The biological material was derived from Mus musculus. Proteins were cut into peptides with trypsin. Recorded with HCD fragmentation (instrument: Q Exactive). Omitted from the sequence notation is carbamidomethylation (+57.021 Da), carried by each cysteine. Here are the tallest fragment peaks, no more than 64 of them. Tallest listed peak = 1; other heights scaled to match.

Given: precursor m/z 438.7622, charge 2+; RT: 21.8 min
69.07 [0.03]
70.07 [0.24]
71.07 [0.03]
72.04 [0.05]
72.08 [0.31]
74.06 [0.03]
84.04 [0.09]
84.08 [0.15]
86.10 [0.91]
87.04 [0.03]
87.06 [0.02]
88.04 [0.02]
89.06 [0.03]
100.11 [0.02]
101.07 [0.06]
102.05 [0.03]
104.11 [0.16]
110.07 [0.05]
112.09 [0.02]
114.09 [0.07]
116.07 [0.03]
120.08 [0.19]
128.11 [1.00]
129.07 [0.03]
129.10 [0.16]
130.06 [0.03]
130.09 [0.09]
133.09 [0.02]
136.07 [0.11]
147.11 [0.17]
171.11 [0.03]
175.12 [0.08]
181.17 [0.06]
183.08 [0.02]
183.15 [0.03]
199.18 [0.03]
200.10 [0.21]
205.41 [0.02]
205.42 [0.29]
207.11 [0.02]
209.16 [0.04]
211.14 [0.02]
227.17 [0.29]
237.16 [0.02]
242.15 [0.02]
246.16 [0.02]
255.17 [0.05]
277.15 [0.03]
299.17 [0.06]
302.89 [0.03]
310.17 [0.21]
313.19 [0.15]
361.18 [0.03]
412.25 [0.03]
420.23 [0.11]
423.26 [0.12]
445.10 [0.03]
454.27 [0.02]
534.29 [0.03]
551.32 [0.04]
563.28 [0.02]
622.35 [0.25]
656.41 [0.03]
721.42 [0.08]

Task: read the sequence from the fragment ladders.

In neutral form, the 2+ precursor at m/z 438.7622 has a mass of 875.510 Da.

y ions, from the C-terminus, starting at water plus a proton (19.018):
y1 147.11: +128.09 = K
y2 310.17: +163.06 = Y
y3 423.26: +113.09 = L/I
y4 551.32: +128.06 = Q
y5 622.35: +71.03 = A
y6 721.42: +99.07 = V
Subtracting the last y ion from MH+: 155.10 = L/I with the terminal +42.01

The b-ion series, read from the N-terminus, with a start of 1.007 (one proton):
b 255.17: +254.16 = a gap (residues unknown)
b 454.27: +199.10 = maybe A + Q; order not shown
Difference between MH+ less water and the last b ion: 404.24 = a gap (residues unknown)

The matched sequence, [Acetyl]-LVAQLYK, has a theoretical mass of 875.512 Da. The masses do not tell L from I, so that choice is not read from the ladders.

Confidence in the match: 0.90
Identified fragments: 72.08 imm. V; 84.04 imm. Q-NH3; 84.08 imm. K-NH3; 86.10 imm. L/I; 101.07 imm. Q; 128.11 a1; 129.10 y1-H2O; 130.09 y1-NH3; 136.07 imm. Y; 147.11 y1; 171.11 int VA; 200.10 int AQ; 227.17 a2; 237.16 b2-H2O; 242.15 int QL; 255.17 b2; 277.15 int LY; 299.17 int VAQ; 310.17 y2; 313.19 int AQL; 412.25 int VAQL; 423.26 y3; 454.27 b4; 534.29 y4-NH3; 551.32 y4; 622.35 y5; 721.42 y6